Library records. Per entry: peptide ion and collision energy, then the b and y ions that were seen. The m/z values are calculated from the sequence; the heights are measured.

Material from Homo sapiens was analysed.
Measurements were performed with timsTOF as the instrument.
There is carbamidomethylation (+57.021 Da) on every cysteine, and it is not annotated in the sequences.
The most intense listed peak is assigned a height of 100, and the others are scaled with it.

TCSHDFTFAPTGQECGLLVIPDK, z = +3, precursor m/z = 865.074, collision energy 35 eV
peak 359.193 44 = y3
peak 472.277 29 = y4
peak 684.429 6 = y6
peak 763.898 100 = y14^2
peak 797.513 26 = y7
peak 996.388 42 = b8
peak 1054.522 55 = y19^2
peak 1061.472 31 = b19^2
peak 1067.425 34 = b9
peak 1143.608 17 = y10
peak 1246.583 39 = y22^2

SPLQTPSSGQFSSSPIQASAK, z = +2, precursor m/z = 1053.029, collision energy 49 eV
peak 426.235 99 = b4
peak 527.282 78 = b5
peak 714.414 73 = y7
peak 798.399 64 = b8
peak 855.421 28 = b9
peak 983.479 100 = b10

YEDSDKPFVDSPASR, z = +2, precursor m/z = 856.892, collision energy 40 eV
peak 408.140 55 = b3
peak 495.172 80 = b4
peak 517.273 87 = y5
peak 610.199 100 = b5
peak 632.300 99 = y6
peak 738.294 60 = b6
peak 878.437 48 = y8
peak 975.489 77 = y9
peak 982.415 56 = b8
peak 1103.584 12 = y10
peak 1283.543 63 = b11
peak 1420.670 30 = y13

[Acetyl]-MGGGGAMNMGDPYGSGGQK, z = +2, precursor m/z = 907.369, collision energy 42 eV
peak 389.214 24 = y4
peak 402.144 44 = b5
peak 473.181 43 = b6
peak 476.246 38 = y5
peak 533.268 11 = y6
peak 604.222 21 = b7
peak 696.331 31 = y7
peak 718.265 40 = b8
peak 793.384 53 = y8
peak 849.305 38 = b9
peak 908.411 100 = y9
peak 965.432 48 = y10
peak 1021.354 20 = b11
peak 1096.473 42 = y11
peak 1210.516 26 = y12

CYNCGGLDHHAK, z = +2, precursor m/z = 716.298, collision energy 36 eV
peak 324.101 32 = b2
peak 355.209 37 = y3
peak 438.144 34 = b3
peak 492.268 100 = y4
peak 598.175 30 = b4
peak 607.295 39 = y5
peak 720.379 22 = y6
peak 777.400 42 = y7
peak 834.422 45 = y8
peak 994.452 27 = y9
peak 1077.388 27 = b9
peak 1108.495 27 = y10
peak 1271.559 35 = y11

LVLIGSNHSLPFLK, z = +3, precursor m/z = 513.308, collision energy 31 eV
peak 326.244 29 = b3
peak 407.265 30 = y3
peak 504.318 59 = y4
peak 521.788 47 = y9^2
peak 550.298 76 = y10^2
peak 606.840 9 = y11^2
peak 663.382 100 = y12^2
peak 704.434 29 = y6
peak 712.917 45 = y13^2
peak 841.493 29 = y7
peak 1099.589 33 = y10
peak 1212.674 5 = y11